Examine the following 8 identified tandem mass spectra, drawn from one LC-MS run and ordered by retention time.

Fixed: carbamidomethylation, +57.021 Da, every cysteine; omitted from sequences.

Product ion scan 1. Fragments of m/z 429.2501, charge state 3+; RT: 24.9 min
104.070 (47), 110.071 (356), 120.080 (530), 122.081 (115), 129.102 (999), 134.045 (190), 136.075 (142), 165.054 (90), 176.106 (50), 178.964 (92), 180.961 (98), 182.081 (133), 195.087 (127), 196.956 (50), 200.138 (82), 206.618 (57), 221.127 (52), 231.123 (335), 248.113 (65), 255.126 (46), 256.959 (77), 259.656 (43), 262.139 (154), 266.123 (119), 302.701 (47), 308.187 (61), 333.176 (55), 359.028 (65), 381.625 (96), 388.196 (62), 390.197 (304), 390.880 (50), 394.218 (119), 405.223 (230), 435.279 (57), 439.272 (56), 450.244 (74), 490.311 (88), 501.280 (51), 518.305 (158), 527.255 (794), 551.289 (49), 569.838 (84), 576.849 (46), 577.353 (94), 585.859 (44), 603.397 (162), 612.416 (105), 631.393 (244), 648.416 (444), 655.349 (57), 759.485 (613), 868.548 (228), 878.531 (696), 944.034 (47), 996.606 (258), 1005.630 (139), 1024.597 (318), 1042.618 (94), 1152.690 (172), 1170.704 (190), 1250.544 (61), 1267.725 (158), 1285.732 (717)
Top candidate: FTRILKHGAKD (prob. 99%)
PTMs: none
Bond coverage: 9 of 10
Neutral mass: 1284.728 Da
Ion assignments:
104.070 47 unassigned
110.071 356 H immonium
120.080 530 F immonium
122.081 115 unassigned
129.102 999 unassigned
134.045 190 y1
136.075 142 unassigned
165.054 90 unassigned
176.106 50 unassigned
178.964 92 unassigned
180.961 98 unassigned
182.081 133 unassigned
195.087 127 int(HG)
196.956 50 unassigned
200.138 82 int(AK)
206.618 57 unassigned
221.127 52 a2
231.123 335 unassigned
248.113 65 unassigned
255.126 46 y5-H2O^2
256.959 77 unassigned
259.656 43 b4^2
262.139 154 y2
266.123 119 int(HGA)
302.701 47 unassigned
308.187 61 unassigned
333.176 55 y3
359.028 65 unassigned
381.625 96 unassigned
388.196 62 b3-NH3
390.197 304 y4
390.880 50 unassigned
394.218 119 int(KHGA)
405.223 230 b3
435.279 57 unassigned
439.272 56 unassigned
450.244 74 unassigned
490.311 88 a4
501.280 51 b4-NH3
518.305 158 b4
527.255 794 y5
551.289 49 unassigned
569.838 84 y10^2
576.849 46 b10^2
577.353 94 unassigned
585.859 44 unassigned
603.397 162 a5
612.416 105 unassigned
631.393 244 b5
648.416 444 unassigned
655.349 57 y6
759.485 613 b6
868.548 228 unassigned
878.531 696 b7-H2O
944.034 47 unassigned
996.606 258 a9
1005.630 139 unassigned
1024.597 318 b9
1042.618 94 unassigned
1152.690 172 b10
1170.704 190 unassigned
1250.544 61 unassigned
1267.725 158 unassigned
1285.732 717 precursor

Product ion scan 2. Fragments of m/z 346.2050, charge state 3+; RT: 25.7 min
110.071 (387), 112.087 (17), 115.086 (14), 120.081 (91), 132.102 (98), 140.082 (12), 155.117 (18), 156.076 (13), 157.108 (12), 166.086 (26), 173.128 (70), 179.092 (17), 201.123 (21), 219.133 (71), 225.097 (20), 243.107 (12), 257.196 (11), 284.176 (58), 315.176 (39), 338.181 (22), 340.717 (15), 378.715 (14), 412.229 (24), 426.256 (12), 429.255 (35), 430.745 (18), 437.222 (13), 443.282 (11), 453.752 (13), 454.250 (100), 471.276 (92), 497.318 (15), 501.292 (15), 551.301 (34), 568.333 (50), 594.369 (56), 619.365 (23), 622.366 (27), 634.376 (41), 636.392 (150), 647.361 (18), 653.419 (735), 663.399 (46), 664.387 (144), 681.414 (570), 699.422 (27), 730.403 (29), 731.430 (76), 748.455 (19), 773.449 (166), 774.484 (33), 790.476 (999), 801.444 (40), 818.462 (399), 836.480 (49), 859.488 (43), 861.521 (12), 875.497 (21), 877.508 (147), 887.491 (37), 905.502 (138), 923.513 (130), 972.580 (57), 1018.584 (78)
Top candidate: RSARPLHSL (prob. 99%)
PTMs: none
Bond coverage: 6 of 8
Neutral mass: 1035.593 Da
Ion assignments:
110.071 387 H immonium
112.087 17 R-NH3 immonium
115.086 14 unassigned
120.081 91 unassigned
132.102 98 y1
140.082 12 unassigned
155.117 18 unassigned
156.076 13 unassigned
157.108 12 unassigned
166.086 26 unassigned
173.128 70 unassigned
179.092 17 unassigned
201.123 21 y2-H2O
219.133 71 y2
225.097 20 unassigned
243.107 12 unassigned
257.196 11 unassigned
284.176 58 unassigned
315.176 39 b3
338.181 22 y3-H2O
340.717 15 unassigned
378.715 14 unassigned
412.229 24 int(SARP)
426.256 12 unassigned
429.255 35 unassigned
430.745 18 unassigned
437.222 13 unassigned
443.282 11 a4
453.752 13 unassigned
454.250 100 b4-NH3
471.276 92 b4
497.318 15 unassigned
501.292 15 unassigned
551.301 34 b5-NH3
568.333 50 b5
594.369 56 unassigned
619.365 23 unassigned
622.366 27 unassigned
634.376 41 unassigned
636.392 150 unassigned
647.361 18 unassigned
653.419 735 a6
663.399 46 b6-H2O
664.387 144 b6-NH3
681.414 570 b6
699.422 27 unassigned
730.403 29 unassigned
731.430 76 unassigned
748.455 19 unassigned
773.449 166 unassigned
774.484 33 unassigned
790.476 999 a7
801.444 40 b7-NH3
818.462 399 b7
836.480 49 unassigned
859.488 43 unassigned
861.521 12 unassigned
875.497 21 unassigned
877.508 147 a8
887.491 37 b8-H2O
905.502 138 b8
923.513 130 unassigned
972.580 57 unassigned
1018.584 78 unassigned

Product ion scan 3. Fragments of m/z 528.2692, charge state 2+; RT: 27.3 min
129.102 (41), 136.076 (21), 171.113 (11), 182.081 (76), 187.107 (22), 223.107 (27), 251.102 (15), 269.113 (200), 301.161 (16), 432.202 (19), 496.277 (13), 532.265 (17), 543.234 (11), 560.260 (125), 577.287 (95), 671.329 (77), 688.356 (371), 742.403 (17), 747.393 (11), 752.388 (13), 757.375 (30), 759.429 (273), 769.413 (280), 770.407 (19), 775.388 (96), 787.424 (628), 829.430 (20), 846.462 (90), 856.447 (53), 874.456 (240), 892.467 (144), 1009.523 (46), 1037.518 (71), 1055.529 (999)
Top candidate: SGRMQKVSY (prob. 99%)
PTMs: none
Bond coverage: 6 of 8
Neutral mass: 1054.524 Da
Ion assignments:
129.102 41 unassigned
136.076 21 Y immonium
171.113 11 unassigned
182.081 76 y1
187.107 22 int(VS)
223.107 27 unassigned
251.102 15 y2-H2O
269.113 200 y2
301.161 16 b3
432.202 19 b4
496.277 13 y4
532.265 17 a5
543.234 11 b5-NH3
560.260 125 b5
577.287 95 unassigned
671.329 77 b6-NH3
688.356 371 b6
742.403 17 unassigned
747.393 11 unassigned
752.388 13 unassigned
757.375 30 unassigned
759.429 273 a7
769.413 280 b7-H2O
770.407 19 unassigned
775.388 96 unassigned
787.424 628 b7
829.430 20 unassigned
846.462 90 a8
856.447 53 b8-H2O
874.456 240 b8
892.467 144 unassigned
1009.523 46 unassigned
1037.518 71 unassigned
1055.529 999 precursor

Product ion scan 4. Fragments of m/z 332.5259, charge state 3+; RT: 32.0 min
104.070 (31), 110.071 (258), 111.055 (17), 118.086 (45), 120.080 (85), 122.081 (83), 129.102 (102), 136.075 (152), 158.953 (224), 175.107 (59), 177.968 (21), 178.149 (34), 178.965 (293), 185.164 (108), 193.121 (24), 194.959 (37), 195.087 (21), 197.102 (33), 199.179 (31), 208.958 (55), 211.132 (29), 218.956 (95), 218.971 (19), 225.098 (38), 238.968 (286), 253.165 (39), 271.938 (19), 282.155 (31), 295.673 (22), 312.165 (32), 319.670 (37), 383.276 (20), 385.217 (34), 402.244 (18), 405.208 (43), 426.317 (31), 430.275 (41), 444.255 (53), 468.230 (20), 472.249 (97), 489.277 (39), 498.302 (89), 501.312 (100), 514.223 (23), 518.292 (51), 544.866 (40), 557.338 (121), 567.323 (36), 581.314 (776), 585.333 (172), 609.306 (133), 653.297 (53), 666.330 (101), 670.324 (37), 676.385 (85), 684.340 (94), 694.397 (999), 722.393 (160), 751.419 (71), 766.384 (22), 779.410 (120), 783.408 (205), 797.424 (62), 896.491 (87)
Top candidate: VILRDSHGV (prob. 90%)
PTMs: none
Bond coverage: 7 of 8
Neutral mass: 994.556 Da
Ion assignments:
104.070 31 unassigned
110.071 258 H immonium
111.055 17 unassigned
118.086 45 y1
120.080 85 unassigned
122.081 83 unassigned
129.102 102 unassigned
136.075 152 unassigned
158.953 224 unassigned
175.107 59 y2
177.968 21 unassigned
178.149 34 unassigned
178.965 293 unassigned
185.164 108 a2
193.121 24 unassigned
194.959 37 unassigned
195.087 21 unassigned
197.102 33 unassigned
199.179 31 unassigned
208.958 55 unassigned
211.132 29 unassigned
218.956 95 unassigned
218.971 19 unassigned
225.098 38 unassigned
238.968 286 unassigned
253.165 39 unassigned
271.938 19 unassigned
282.155 31 unassigned
295.673 22 unassigned
312.165 32 y3
319.670 37 unassigned
383.276 20 unassigned
385.217 34 unassigned
402.244 18 unassigned
405.208 43 unassigned
426.317 31 unassigned
430.275 41 unassigned
444.255 53 unassigned
468.230 20 unassigned
472.249 97 unassigned
489.277 39 unassigned
498.302 89 unassigned
501.312 100 unassigned
514.223 23 y5
518.292 51 unassigned
544.866 40 unassigned
557.338 121 unassigned
567.323 36 unassigned
581.314 776 unassigned
585.333 172 unassigned
609.306 133 unassigned
653.297 53 y6-NH3
666.330 101 unassigned
670.324 37 y6
676.385 85 unassigned
684.340 94 unassigned
694.397 999 unassigned
722.393 160 unassigned
751.419 71 unassigned
766.384 22 y7-NH3
779.410 120 unassigned
783.408 205 y7
797.424 62 unassigned
896.491 87 y8

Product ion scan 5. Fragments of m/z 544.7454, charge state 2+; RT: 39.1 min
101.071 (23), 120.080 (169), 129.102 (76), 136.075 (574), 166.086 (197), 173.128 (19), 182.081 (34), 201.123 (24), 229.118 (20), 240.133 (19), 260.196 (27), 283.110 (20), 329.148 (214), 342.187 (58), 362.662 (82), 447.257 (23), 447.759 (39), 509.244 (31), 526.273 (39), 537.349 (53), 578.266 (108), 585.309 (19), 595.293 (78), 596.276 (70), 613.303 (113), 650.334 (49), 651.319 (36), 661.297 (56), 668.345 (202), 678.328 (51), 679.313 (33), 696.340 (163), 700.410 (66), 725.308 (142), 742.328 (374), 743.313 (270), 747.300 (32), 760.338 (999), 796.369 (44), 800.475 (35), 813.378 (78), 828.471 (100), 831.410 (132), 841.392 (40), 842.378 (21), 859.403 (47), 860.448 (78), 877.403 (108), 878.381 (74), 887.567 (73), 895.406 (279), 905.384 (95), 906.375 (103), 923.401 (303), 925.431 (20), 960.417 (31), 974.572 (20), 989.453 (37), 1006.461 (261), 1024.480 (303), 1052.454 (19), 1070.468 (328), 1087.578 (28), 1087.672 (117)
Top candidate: QGRPSSM[Oxidation]YF (prob. 99%)
PTMs: oxidation on M7
Bond coverage: 6 of 8
Neutral mass: 1087.476 Da
Ion assignments:
101.071 23 a1
120.080 169 F immonium
129.102 76 unassigned
136.075 574 Y immonium
166.086 197 y1
173.128 19 unassigned
182.081 34 unassigned
201.123 24 unassigned
229.118 20 unassigned
240.133 19 unassigned
260.196 27 unassigned
283.110 20 unassigned
329.148 214 y2
342.187 58 b3
362.662 82 unassigned
447.257 23 unassigned
447.759 39 unassigned
509.244 31 b5-NH3
526.273 39 b5
537.349 53 unassigned
578.266 108 unassigned
585.309 19 a6
595.293 78 b6-H2O
596.276 70 b6-NH3
613.303 113 b6
650.334 49 unassigned
651.319 36 unassigned
661.297 56 unassigned
668.345 202 unassigned
678.328 51 unassigned
679.313 33 unassigned
696.340 163 b7-CH4SO
700.410 66 unassigned
725.308 142 unassigned
742.328 374 b7-H2O
743.313 270 b7-NH3
747.300 32 y6
760.338 999 b7
796.369 44 unassigned
800.475 35 unassigned
813.378 78 unassigned
828.471 100 unassigned
831.410 132 unassigned
841.392 40 unassigned
842.378 21 unassigned
859.403 47 b8-CH4SO
860.448 78 unassigned
877.403 108 unassigned
878.381 74 unassigned
887.567 73 unassigned
895.406 279 a8
905.384 95 b8-H2O
906.375 103 b8-NH3
923.401 303 b8
925.431 20 unassigned
960.417 31 y8
974.572 20 unassigned
989.453 37 unassigned
1006.461 261 unassigned
1024.480 303 unassigned
1052.454 19 unassigned
1070.468 328 unassigned
1087.578 28 unassigned
1087.672 117 unassigned

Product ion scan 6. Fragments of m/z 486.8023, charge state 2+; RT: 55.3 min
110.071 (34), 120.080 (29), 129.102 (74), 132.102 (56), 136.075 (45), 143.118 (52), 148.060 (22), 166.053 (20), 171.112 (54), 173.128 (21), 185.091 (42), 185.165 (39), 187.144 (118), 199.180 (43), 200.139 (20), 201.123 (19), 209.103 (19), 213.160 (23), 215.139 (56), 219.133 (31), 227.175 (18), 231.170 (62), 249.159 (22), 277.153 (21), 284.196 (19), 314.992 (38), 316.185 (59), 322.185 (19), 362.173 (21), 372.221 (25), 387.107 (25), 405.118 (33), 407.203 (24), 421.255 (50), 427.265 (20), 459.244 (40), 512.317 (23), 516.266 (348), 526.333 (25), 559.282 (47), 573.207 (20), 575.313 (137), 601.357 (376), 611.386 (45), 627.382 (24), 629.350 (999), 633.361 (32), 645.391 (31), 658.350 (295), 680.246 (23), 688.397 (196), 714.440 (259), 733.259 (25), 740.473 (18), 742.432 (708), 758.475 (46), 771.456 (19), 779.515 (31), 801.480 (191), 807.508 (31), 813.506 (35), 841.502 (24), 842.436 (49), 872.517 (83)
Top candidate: HAIHGLLVL (prob. 99%)
PTMs: none
Bond coverage: 7 of 8
Neutral mass: 971.590 Da
Ion assignments:
110.071 34 H immonium
120.080 29 unassigned
129.102 74 unassigned
132.102 56 y1
136.075 45 unassigned
143.118 52 int(GL-CO)
148.060 22 unassigned
166.053 20 unassigned
171.112 54 int(GL)
173.128 21 unassigned
185.091 42 unassigned
185.165 39 unassigned
187.144 118 unassigned
199.180 43 int(LL-CO)
200.139 20 unassigned
201.123 19 unassigned
209.103 19 b2
213.160 23 y2-H2O
215.139 56 unassigned
219.133 31 unassigned
227.175 18 int(LL)
231.170 62 y2
249.159 22 unassigned
277.153 21 unassigned
284.196 19 int(GLL)
314.992 38 unassigned
316.185 59 unassigned
322.185 19 b3
362.173 21 unassigned
372.221 25 unassigned
387.107 25 unassigned
405.118 33 unassigned
407.203 24 unassigned
421.255 50 b8^2
427.265 20 unassigned
459.244 40 b4
512.317 23 unassigned
516.266 348 b5
526.333 25 unassigned
559.282 47 unassigned
573.207 20 unassigned
575.313 137 unassigned
601.357 376 a6
611.386 45 unassigned
627.382 24 unassigned
629.350 999 b6
633.361 32 unassigned
645.391 31 unassigned
658.350 295 unassigned
680.246 23 unassigned
688.397 196 unassigned
714.440 259 a7
733.259 25 unassigned
740.473 18 unassigned
742.432 708 b7
758.475 46 unassigned
771.456 19 unassigned
779.515 31 unassigned
801.480 191 unassigned
807.508 31 unassigned
813.506 35 a8
841.502 24 b8
842.436 49 unassigned
872.517 83 unassigned

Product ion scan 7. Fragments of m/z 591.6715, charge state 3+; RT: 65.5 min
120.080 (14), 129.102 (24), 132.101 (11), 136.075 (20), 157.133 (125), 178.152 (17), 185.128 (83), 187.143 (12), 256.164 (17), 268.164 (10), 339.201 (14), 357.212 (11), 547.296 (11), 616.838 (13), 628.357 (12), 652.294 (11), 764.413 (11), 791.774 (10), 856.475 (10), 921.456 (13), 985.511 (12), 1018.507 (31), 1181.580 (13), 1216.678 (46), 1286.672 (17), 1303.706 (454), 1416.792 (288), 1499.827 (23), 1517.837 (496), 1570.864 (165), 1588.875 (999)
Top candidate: ALATISTLEAVRGRPFA (prob. 90%)
PTMs: none
Bond coverage: 6 of 16
Neutral mass: 1771.993 Da
Ion assignments:
120.080 14 F immonium
129.102 24 unassigned
132.101 11 unassigned
136.075 20 unassigned
157.133 125 a2
178.152 17 unassigned
185.128 83 b2
187.143 12 unassigned
256.164 17 b3
268.164 10 unassigned
339.201 14 b4-H2O
357.212 11 b4
547.296 11 y5
616.838 13 unassigned
628.357 12 unassigned
652.294 11 unassigned
764.413 11 unassigned
791.774 10 unassigned
856.475 10 y8-NH3
921.456 13 unassigned
985.511 12 y9-NH3
1018.507 31 unassigned
1181.580 13 unassigned
1216.678 46 y11
1286.672 17 y12-NH3
1303.706 454 y12
1416.792 288 y13
1499.827 23 y14-H2O
1517.837 496 y14
1570.864 165 y15-H2O
1588.875 999 y15

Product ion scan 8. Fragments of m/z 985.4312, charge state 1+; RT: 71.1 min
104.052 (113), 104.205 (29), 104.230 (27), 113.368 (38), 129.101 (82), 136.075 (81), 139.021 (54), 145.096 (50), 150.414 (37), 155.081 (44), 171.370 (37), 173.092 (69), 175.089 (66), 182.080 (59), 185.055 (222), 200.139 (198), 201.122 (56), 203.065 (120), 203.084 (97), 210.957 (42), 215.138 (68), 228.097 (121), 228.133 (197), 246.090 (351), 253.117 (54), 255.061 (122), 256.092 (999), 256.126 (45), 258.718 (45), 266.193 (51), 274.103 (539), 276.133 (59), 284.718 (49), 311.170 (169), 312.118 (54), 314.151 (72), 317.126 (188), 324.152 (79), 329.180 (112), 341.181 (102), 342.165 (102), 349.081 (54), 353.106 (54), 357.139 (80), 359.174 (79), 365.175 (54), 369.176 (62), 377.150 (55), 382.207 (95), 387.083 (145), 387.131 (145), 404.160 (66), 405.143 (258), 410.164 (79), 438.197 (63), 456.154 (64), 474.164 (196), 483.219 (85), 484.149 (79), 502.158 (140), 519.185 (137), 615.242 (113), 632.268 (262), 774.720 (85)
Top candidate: DSAMNITAY (prob. 99%)
PTMs: none
Bond coverage: 7 of 8
Neutral mass: 984.424 Da
Ion assignments:
104.052 113 M immonium
104.205 29 unassigned
104.230 27 unassigned
113.368 38 unassigned
129.101 82 unassigned
136.075 81 Y immonium
139.021 54 unassigned
145.096 50 unassigned
150.414 37 unassigned
155.081 44 unassigned
171.370 37 unassigned
173.092 69 unassigned
175.089 66 unassigned
182.080 59 y1
185.055 222 unassigned
200.139 198 unassigned
201.122 56 unassigned
203.065 120 b2
203.084 97 unassigned
210.957 42 unassigned
215.138 68 unassigned
228.097 121 unassigned
228.133 197 unassigned
246.090 351 unassigned
253.117 54 y2
255.061 122 unassigned
256.092 999 unassigned
256.126 45 unassigned
258.718 45 unassigned
266.193 51 unassigned
274.103 539 b3
276.133 59 unassigned
284.718 49 unassigned
311.170 169 int(NIT-H2O)
312.118 54 unassigned
314.151 72 unassigned
317.126 188 int(AMN)
324.152 79 unassigned
329.180 112 int(NIT)
341.181 102 unassigned
342.165 102 unassigned
349.081 54 unassigned
353.106 54 unassigned
357.139 80 unassigned
359.174 79 int(MNI)
365.175 54 unassigned
369.176 62 unassigned
377.150 55 a4
382.207 95 unassigned
387.083 145 unassigned
387.131 145 b4-H2O
404.160 66 int(SAMN)
405.143 258 b4
410.164 79 unassigned
438.197 63 unassigned
456.154 64 unassigned
474.164 196 unassigned
483.219 85 unassigned
484.149 79 unassigned
502.158 140 b5-NH3
519.185 137 b5
615.242 113 b6-NH3
632.268 262 b6
774.720 85 unassigned

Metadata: Recorded for this sample: organism: Homo sapiens infected with Mycobacterium bovis BCG; strain: THP-1; material: macrophage-like cells (PMA-differentiated); treatment: infection with BCG-GFP; extract: HLA class I-bound peptides (W6/32 immunoprecipitation); fraction: pooled odd HPLC fractions. Protease treatment was omitted before the peptides were measured. Tandem mass spectra were obtained on Orbitrap Fusion Lumos.